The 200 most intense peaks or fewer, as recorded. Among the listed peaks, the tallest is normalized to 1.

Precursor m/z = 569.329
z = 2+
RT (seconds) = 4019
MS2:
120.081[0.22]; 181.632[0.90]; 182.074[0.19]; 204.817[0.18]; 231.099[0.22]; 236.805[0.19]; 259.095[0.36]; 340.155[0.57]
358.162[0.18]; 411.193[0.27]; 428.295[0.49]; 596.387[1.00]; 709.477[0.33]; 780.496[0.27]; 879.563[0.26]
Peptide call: EEVALPAPIAK - fairly confident, 90%
Modified residues: none | Calculated mass: 1136.6441 Da | Order not shown by the fragments: P6-A7, P8-K11
Ion assignments: 231.10 a2; 259.10 b2; 340.16 b3-H2O; 358.16 b3; 411.19 b4-H2O; 428.30 y4; 596.39 y6; 709.48 y7; 780.50 y8; 879.56 y9

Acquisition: The sample under study is from Arabidopsis thaliana. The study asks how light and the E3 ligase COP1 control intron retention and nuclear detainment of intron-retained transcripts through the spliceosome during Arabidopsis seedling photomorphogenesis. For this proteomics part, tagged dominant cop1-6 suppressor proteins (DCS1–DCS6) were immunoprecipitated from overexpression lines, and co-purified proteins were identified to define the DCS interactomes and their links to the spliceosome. Sample conditions: genotype: DCS1 overexpression (YFP tag); treatment: immunoprecipitation bait DCS1 (YFP tag). The digesting enzyme was trypsin. Acquisition: HCD on Orbitrap Fusion.